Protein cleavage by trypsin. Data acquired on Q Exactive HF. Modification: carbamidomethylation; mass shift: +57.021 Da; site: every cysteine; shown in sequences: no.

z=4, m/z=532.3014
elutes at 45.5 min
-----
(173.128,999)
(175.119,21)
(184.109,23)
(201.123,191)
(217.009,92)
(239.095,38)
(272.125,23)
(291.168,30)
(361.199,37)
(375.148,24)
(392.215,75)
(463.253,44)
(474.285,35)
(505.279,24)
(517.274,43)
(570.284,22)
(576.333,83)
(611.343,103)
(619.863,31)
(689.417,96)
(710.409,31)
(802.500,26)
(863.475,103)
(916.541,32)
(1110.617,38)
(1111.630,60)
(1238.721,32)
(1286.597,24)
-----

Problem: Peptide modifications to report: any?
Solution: No, none to report.

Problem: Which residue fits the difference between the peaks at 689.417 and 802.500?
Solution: Gap 113.083: leucine or isoleucine (L/I), residue mass 113.084.

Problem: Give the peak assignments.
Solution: 173.13 is a2 | 201.12 is b2 | 291.17 is y3 | 375.15 is int. GSET | 392.22 is y4 | 463.25 is y5 | 576.33 is y6 | 611.34 is y12-NH3++ | 619.86 is y12++ | 689.42 is y7 | 802.50 is y8 | 863.48 is y17++ | 916.54 is y9 | 1110.62 is y11 | 1238.72 is y12

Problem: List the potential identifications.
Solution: TVTVGSETIKGHNIILATGSK, probability 99%

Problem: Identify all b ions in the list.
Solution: b2.

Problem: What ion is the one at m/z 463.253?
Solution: The ion y5 gives the peak at m/z 463.253; it corresponds to the last 5 residues (ATGSK), charge 1+.

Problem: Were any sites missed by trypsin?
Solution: After K10; 1 in total.

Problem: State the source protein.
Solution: Dihydrolipoyl dehydrogenase (lpdA, A0AAX1K1Q3), residues 243 to 263.